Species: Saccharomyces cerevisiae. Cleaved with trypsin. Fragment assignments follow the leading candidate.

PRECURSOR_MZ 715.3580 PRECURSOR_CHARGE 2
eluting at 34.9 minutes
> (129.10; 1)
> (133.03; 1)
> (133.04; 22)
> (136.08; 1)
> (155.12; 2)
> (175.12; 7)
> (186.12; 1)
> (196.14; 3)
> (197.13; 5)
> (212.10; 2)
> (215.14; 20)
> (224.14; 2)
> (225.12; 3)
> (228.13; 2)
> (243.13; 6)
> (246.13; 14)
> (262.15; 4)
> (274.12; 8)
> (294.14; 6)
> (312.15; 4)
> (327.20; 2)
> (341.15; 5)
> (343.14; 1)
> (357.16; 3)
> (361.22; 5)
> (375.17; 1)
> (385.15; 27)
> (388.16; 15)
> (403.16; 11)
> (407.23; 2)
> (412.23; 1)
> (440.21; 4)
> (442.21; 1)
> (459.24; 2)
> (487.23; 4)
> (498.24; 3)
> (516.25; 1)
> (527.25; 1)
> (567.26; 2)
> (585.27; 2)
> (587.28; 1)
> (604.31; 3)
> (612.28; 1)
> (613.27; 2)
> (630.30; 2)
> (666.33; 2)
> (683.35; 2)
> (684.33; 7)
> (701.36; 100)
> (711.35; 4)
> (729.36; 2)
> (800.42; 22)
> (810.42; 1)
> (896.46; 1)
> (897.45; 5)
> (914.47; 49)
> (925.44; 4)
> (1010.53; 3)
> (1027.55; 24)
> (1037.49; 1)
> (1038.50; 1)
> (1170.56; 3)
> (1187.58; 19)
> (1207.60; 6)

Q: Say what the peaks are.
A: 133.04 [imm C(cam)] | 175.12 [y1] | 197.13 [internal-VP] | 212.10 [internal-PN] | 215.14 [a2] | 225.12 [b2-H2O] | 228.13 [internal-LN] | 243.13 [b2] | 246.13 [internal-IC[+57.0215]-CO] | 262.15 [y2] | 274.12 [internal-IC[+57.0215]] | 327.20 [internal-LNV] | 341.15 [internal-PNE] | 361.22 [y3] | 375.17 [a3] | 385.15 [b3-H2O] | 388.16 [internal-C[+57.0215]LN] | 403.16 [b3] | 440.21 [internal-VPNE] | 487.23 [internal-C[+57.0215]LNV] | 498.24 [b4-H2O] | 516.25 [b4] | 587.28 [y5-NH3] | 604.31 [y5] | 612.28 [b5-H2O] | 683.35 [y6-H2O] | 684.33 [y6-NH3] | 701.36 [y6] | 711.35 [b6-H2O] | 729.36 [b6] | 800.42 [y7] | 896.46 [y8-H2O] | 897.45 [y8-NH3] | 914.47 [y8] | 1010.53 [y9-NH3] | 1027.55 [y9] | 1170.56 [y10-NH3] | 1187.58 [y10]

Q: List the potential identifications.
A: EIC[+57.0215]LNVPNEVSR
Confidence in the match: 0.99
Not ruled out: none found